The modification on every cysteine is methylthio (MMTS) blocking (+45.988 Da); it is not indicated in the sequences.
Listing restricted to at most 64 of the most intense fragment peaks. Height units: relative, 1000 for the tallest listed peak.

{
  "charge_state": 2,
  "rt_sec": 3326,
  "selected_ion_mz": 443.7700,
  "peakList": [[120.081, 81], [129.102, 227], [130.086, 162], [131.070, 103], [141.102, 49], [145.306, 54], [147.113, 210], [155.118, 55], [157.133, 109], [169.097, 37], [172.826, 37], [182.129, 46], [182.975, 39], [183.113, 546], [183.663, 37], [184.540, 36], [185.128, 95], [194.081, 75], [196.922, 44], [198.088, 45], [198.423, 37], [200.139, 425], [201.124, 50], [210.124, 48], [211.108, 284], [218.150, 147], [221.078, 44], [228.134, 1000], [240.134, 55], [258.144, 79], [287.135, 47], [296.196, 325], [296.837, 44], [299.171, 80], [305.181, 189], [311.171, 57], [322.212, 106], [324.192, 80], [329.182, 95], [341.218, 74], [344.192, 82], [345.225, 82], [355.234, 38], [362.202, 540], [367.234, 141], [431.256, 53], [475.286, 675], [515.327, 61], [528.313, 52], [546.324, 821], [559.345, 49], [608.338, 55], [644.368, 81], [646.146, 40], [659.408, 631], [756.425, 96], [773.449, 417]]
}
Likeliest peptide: LNIALGSAK (0.99)
Elemental formula: C39H71N11O12; Theoretical neutral mass: 885.5284 Da; Explained intensity: 73%; Backbone bonds with an ion: 8 of 8; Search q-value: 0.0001; From protein: non-specific serine/threonine protein kinase (AXG93_1626s1030, A0A176WAC8); Position in protein: 780-788; Species: Marchantia polymorpha
Labelled peaks: 147.113 (y1); 218.150 (y2); 305.181 (y3); 362.202 (y4); 475.286 (y5); 546.324 (y6); 659.408 (y7); 773.449 (y8); 228.134 (b2); 341.218 (b3); 129.102 (y1-H2O); 130.086 (y1-NH3); 201.124 (y2-NH3); 344.192 (y4-H2O); 528.313 (y6-H2O); 756.425 (y8-NH3); 210.124 (b2-H2O); 211.108 (b2-NH3); 324.192 (b3-NH3); 200.139 (a2); 157.133 (int IA-CO); 185.128 (int IA); 240.134 (int LGS-H2O); 258.144 (int LGS); 299.171 (int NIA); 329.182 (int ALGS); 355.234 (int IALG)

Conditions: Taxonomy: Marchantia polymorpha. The digestion used trypsin. Which instrument and fragmentation? Orbitrap Exploris 480 and HCD.